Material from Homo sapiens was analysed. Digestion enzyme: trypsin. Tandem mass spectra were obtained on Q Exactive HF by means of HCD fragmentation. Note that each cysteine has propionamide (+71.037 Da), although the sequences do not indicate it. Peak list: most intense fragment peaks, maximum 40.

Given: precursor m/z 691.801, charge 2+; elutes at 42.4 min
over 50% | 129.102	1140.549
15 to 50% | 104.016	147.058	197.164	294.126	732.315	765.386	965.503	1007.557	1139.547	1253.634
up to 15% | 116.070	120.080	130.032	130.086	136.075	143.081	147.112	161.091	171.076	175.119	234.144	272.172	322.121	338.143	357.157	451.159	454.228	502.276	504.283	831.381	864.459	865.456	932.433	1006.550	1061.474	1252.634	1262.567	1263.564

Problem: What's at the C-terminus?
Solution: K, lysine.

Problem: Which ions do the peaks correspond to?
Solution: F immonium at 120.08 | y1-H2O at 129.10 | y1-NH3 at 130.09 | Y immonium at 136.08 | a1 at 147.06 | y1 at 147.11 | y2 at 234.14 | a2 at 294.13 | b2 at 322.12 | b3 at 451.16 | y4 at 454.23 | y6 at 732.32 | y7 at 831.38 | y8 at 932.43 | y9 at 1061.47

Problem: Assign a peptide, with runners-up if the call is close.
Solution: CFETVYDGYSK
Reliability: 0.99
Other contenders: none in contention

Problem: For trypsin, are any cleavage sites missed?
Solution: Count: 0.

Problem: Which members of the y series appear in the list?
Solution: y1, y2, y4, y6, y7, y8 and y9.

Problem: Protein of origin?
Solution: Ly-6/neurotoxin-like protein 1 (LYNX1, P0DP58), residues 68 to 78.

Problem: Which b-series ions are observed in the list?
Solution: b2 and b3.